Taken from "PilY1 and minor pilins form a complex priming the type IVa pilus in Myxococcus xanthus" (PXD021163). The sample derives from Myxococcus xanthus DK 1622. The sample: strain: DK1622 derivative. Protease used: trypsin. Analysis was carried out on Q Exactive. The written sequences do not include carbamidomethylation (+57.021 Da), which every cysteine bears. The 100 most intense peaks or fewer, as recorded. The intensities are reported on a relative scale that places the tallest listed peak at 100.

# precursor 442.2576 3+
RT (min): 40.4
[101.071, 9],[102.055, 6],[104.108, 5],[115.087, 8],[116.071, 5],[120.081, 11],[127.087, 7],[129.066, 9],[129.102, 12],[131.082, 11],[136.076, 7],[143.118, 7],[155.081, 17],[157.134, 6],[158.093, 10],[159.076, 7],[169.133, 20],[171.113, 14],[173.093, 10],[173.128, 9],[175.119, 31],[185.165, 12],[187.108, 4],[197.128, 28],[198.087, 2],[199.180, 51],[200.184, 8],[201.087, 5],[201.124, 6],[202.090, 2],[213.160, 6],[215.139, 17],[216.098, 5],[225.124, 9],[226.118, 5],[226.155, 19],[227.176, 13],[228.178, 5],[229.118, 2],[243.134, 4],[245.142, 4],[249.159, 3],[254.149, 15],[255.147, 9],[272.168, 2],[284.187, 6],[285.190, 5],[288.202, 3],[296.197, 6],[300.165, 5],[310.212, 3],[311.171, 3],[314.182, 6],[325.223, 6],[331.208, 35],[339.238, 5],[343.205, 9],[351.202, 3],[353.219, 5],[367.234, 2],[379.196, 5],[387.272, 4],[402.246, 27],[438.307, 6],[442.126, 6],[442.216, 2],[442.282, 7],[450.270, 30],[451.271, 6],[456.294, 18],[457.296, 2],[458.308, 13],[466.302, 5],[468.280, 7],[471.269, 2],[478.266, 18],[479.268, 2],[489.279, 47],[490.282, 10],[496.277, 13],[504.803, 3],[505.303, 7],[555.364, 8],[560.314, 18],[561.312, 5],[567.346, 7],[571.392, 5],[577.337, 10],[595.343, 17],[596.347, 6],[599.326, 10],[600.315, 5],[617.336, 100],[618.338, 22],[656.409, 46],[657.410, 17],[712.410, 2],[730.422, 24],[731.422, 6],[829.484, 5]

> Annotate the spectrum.
y1 +R (175.119), y3 +GV (331.208), y4 +A (402.246), y5 +S (489.279), y5^2 (245.142), y6 +A (560.314), y7 +G (617.336), y8 +L (730.422), y9 +V (829.484), b2 +EL (243.134), b5 +GPV (496.277), b6 +V (595.343), y1-NH3 (158.093), y3-NH3 (314.182), y5-H2O (471.269), y7-H2O (599.326), y7-NH3 (600.315), y7-H2O^2 (300.165), y8-H2O (712.410), b2-H2O (225.124), b4-H2O (379.196), b5-H2O (478.266), b6-H2O (577.337), a1 (102.055), a2 (215.139), a5 (468.280), a6 (567.346), GA-CO internal (101.071), GP-CO internal (127.087), GA internal (129.066), AS-CO internal (131.082), LG-CO internal (143.118), GP internal (155.081), AS internal (159.076), PV-CO internal (169.133), LG internal (171.113), VL-CO internal (185.165), PV internal (197.128), GAS-H2O internal (198.087), VL internal (213.160), GAS internal (216.098), GPV internal (254.149), PVV internal (296.197), GPVV internal (353.219), LGPV internal (367.234), PVVLG internal (466.302), b5-H2O 13C (479.268), y5 13C (490.282), b6 13C (596.347), y7 13C (618.338), y8 13C (731.422)

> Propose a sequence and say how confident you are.
ELGPVVLGASAGVR
Match probability: 0.99